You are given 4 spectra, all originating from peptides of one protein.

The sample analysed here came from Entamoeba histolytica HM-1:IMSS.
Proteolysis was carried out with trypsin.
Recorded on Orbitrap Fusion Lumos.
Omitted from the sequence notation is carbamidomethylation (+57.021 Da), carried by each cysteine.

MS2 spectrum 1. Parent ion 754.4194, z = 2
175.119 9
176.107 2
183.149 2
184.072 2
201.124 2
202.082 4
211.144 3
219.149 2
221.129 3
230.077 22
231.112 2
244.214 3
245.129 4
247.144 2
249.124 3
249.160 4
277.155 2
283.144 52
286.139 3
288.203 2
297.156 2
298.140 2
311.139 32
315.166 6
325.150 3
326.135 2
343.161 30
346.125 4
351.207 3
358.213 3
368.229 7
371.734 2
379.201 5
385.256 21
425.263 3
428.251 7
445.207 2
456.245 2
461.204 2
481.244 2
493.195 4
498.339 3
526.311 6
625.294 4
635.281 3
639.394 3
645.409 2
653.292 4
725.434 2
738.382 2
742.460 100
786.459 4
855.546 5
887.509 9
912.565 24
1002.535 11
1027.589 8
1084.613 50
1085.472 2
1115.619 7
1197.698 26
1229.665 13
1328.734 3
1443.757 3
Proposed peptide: FYIGDGIPFIPLR 0.99
Explained peaks:
  175.119 y1
  183.149 internal-IP-CO
  211.144 internal-IP
  245.129 internal-PF
  249.160 internal-YI-CO
  277.155 internal-YI
  283.144 a2
  286.139 internal-IGD
  288.203 y2
  311.139 b2
  358.213 internal-IPF
  368.229 y3-NH3
  371.734 y6^2
  385.256 y3
  481.244 b4
  498.339 y4
  625.294 a6
  635.281 b6-H2O
  645.409 y5
  653.292 b6
  725.434 y6-NH3
  742.460 y6
  855.546 y7
  912.565 y8
  1027.589 y9
  1084.613 y10
  1197.698 y11
Another precursor seems to contribute: NDLVFTEDVNLDTFLTHLR/3 at m/z 754.72, with b2 230.077, b3 343.161, y3 425.263, y4 526.311, y5 639.394, y6 786.459, y7 887.509, y8 1002.535, y9 1115.619, y10 1229.665, y11 1328.734, y12 1443.757

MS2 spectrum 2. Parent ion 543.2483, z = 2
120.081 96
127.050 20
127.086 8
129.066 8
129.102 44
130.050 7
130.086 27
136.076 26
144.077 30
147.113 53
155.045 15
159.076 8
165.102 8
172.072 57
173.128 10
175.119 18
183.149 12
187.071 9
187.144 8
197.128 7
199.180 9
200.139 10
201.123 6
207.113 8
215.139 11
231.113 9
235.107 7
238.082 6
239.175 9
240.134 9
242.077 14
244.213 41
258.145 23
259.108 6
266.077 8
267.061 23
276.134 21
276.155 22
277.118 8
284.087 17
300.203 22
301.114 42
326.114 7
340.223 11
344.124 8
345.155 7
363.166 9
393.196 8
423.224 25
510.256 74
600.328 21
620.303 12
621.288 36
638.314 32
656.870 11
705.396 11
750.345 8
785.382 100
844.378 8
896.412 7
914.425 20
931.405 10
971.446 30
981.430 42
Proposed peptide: NGEFQSFEK 0.99
Explained peaks:
  120.081 immonium F
  129.102 y1-H2O
  130.086 y1-NH3
  144.077 a2
  147.113 y1
  155.045 b2-NH3
  159.076 internal-GE-CO
  172.072 b2
  187.071 internal-GE
  207.113 internal-SF-CO
  235.107 internal-SF
  258.145 y2-H2O
  259.108 internal-EF-H2O
  276.134 internal-FQ
  276.155 y2
  277.118 internal-EF
  284.087 b3-NH3
  301.114 b3
  345.155 internal-FQS-H2O
  363.166 internal-FQS
  393.196 y6^2
  423.224 y3
  510.256 y4
  620.303 y5-H2O
  621.288 y5-NH3
  638.314 y5
  785.382 y6
  896.412 y7-H2O
  914.425 y7
  971.446 y8

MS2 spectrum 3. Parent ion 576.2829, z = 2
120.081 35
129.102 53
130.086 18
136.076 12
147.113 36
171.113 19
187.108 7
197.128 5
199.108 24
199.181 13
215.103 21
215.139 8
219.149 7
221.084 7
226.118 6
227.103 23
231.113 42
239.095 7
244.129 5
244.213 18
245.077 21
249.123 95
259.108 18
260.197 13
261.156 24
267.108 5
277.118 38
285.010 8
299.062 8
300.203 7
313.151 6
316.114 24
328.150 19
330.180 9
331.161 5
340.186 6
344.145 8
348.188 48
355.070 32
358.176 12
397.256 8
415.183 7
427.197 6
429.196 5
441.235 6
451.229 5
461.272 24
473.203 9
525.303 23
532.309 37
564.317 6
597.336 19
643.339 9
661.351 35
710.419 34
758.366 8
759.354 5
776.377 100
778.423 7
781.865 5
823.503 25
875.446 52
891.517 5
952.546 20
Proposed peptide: EFVDEALSNK 0.99
Explained peaks:
  120.081 immonium F
  129.102 y1-H2O
  130.086 y1-NH3
  147.113 y1
  187.108 internal-VD-CO
  215.103 internal-VD
  244.129 y2-NH3
  245.077 internal-DE
  249.123 a2
  259.108 b2-H2O
  261.156 y2
  277.118 b2
  316.114 internal-DEA
  330.180 y3-H2O
  331.161 y3-NH3
  344.145 internal-VDE
  348.188 y3
  358.176 b3-H2O
  415.183 internal-VDEA
  429.196 internal-DEAL
  461.272 y4
  473.203 b4-H2O
  532.309 y5
  643.339 y6-H2O
  661.351 y6
  758.366 y7-H2O
  759.354 y7-NH3
  776.377 y7
  875.446 y8
Another precursor seems to contribute: TPEILAEHLK/2 at m/z 575.83, with b2 199.108, y2 260.197, b3 328.150, y3 397.256, b4 441.235, y5 597.336, y6 710.419, y7 823.503, y8 952.546

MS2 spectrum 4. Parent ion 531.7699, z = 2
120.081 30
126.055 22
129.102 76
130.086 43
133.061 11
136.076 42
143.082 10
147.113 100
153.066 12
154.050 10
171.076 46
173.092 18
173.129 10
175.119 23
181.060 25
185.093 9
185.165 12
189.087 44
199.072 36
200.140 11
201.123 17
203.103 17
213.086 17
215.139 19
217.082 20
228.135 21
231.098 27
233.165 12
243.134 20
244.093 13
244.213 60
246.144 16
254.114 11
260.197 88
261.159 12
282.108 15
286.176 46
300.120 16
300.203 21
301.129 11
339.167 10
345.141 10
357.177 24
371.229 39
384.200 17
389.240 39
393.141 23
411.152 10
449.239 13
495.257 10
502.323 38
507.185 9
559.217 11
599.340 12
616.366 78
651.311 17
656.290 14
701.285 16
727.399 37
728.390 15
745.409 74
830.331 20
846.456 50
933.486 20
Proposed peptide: ESTENLELK 0.99
Explained peaks:
  129.102 y1-H2O
  130.086 y1-NH3
  147.113 y1
  189.087 a2
  199.072 b2-H2O
  200.140 internal-NL-CO
  203.103 internal-TE-CO
  213.086 internal-TE-H2O
  215.139 internal-LE-CO
  217.082 b2
  228.135 internal-NL
  231.098 internal-TE
  243.134 internal-LE
  244.093 internal-EN
  260.197 y2
  300.120 b3-H2O
  339.167 internal-ENL-H2O
  345.141 internal-TEN
  357.177 internal-ENL
  371.229 y3-H2O
  389.240 y3
  502.323 y4
  599.340 y5-NH3
  616.366 y5
  656.290 b6-H2O
  727.399 y6-H2O
  728.390 y6-NH3
  745.409 y6
  846.456 y7
  933.486 y8

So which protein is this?
V-type proton ATPase subunit a (EHI_074020, C4M2Z1).

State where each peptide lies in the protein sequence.
NGEFQSFEK (89-97), ESTENLELK (98-106), EFVDEALSNK (236-245), FYIGDGIPFIPLR (781-793).

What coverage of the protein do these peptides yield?
41 of the 803 residues, or 5%.